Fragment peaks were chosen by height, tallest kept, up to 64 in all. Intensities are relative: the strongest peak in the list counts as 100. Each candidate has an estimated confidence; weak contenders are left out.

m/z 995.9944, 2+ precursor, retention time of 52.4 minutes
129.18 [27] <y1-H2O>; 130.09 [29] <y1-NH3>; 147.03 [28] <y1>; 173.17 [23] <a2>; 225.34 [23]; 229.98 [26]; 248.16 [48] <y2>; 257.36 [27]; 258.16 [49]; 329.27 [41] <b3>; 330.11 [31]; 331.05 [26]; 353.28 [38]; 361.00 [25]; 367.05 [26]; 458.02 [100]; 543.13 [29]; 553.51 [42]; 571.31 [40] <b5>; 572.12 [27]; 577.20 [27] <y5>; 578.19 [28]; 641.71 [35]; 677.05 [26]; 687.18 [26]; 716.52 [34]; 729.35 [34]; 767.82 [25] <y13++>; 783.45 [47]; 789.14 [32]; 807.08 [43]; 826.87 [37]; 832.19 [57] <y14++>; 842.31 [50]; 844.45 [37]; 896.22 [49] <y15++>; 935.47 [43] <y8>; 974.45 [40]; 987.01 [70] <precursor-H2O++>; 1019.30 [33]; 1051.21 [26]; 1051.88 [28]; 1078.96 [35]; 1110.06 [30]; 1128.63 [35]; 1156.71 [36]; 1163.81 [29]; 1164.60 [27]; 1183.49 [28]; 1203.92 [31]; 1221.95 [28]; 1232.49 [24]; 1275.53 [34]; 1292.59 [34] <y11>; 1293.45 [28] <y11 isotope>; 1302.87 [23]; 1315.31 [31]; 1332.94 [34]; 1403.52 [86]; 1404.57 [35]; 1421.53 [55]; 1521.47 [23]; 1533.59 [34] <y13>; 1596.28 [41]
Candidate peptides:
- SLQEIQELDKDDESLTK 99%
Mass error: +0.0 ppm | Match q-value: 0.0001 | Measured neutral mass: 1989.974 Da

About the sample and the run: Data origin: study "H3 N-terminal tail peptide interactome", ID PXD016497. The sample comes from Xenopus laevis. Proteins were digested with trypsin. Fragment spectra were generated by HCD and measured on Orbitrap Fusion. MS2 resolution: low (0.5 m/z tolerance).